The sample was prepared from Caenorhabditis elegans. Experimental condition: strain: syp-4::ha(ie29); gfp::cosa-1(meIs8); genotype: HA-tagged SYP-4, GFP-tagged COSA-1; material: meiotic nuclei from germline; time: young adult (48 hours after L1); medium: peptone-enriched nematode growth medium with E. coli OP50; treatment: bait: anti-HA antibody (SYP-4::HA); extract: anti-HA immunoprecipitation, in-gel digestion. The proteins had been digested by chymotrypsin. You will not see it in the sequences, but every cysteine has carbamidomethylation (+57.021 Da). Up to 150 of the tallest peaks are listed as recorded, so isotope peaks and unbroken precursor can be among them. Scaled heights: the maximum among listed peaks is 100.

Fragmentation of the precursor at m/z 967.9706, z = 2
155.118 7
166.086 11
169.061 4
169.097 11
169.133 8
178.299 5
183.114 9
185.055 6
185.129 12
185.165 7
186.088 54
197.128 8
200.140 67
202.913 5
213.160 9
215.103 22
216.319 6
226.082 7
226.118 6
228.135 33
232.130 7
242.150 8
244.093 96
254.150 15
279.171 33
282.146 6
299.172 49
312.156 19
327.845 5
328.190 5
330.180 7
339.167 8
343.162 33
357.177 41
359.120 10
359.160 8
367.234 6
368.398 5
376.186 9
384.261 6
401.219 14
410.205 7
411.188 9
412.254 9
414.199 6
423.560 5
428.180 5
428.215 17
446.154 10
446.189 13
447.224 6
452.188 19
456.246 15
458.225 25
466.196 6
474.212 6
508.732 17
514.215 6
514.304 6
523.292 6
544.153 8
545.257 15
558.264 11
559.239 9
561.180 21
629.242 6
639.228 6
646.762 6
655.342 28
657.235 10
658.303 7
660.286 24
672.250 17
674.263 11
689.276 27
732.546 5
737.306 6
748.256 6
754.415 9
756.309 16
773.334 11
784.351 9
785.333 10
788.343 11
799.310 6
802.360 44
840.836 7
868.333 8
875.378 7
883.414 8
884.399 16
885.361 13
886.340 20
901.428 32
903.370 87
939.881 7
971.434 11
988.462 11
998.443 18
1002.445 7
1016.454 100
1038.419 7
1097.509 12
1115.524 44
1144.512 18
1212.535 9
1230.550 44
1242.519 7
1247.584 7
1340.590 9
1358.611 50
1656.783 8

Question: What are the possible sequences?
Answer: DVKDSDNELVDQIANLF (confidence 99%)

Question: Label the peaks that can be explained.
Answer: 166.09 is y1; 215.10 is b2; 279.17 is y2; 299.17 is internal IAN; 339.17 is internal NEL-H2O; 343.16 is internal VDQ; 357.18 is internal NEL; 359.12 is internal DNE; 376.19 is y3-NH3; 412.25 is internal IANL; 428.22 is internal DQIA; 446.15 is internal SDNE; 446.19 is internal KDSD; 447.22 is y4-NH3; 452.19 is b8^2; 456.25 is internal NELV; 458.23 is b4; 508.73 is b9^2; 545.26 is b5; 558.26 is b10^2; 660.29 is b6; 875.38 is a8; 885.36 is b8-H2O; 886.34 is b8-NH3; 903.37 is b8; 988.46 is a9; 998.44 is b9-H2O; 1016.45 is b9; 1097.51 is b10-H2O; 1115.52 is b10; 1212.54 is b11-H2O; 1230.55 is b11; 1340.59 is b12-H2O; 1358.61 is b12; 1656.78 is b15

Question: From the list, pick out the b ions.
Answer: b2, b4, b5, b6, b8, b9, b10, b11, b12 and b15.

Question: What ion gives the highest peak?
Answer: mz=1016.454; ion=b9; description=the first 9 residues (DVKDSDNEL), charge 1+

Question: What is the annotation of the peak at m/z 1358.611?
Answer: The ion at m/z 1358.611 is b12, corresponding to the first 12 residues (DVKDSDNELVDQ), charge 1+.

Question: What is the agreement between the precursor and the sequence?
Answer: From the calculated m/z, 967.9707, an error of -0.1 ppm follows.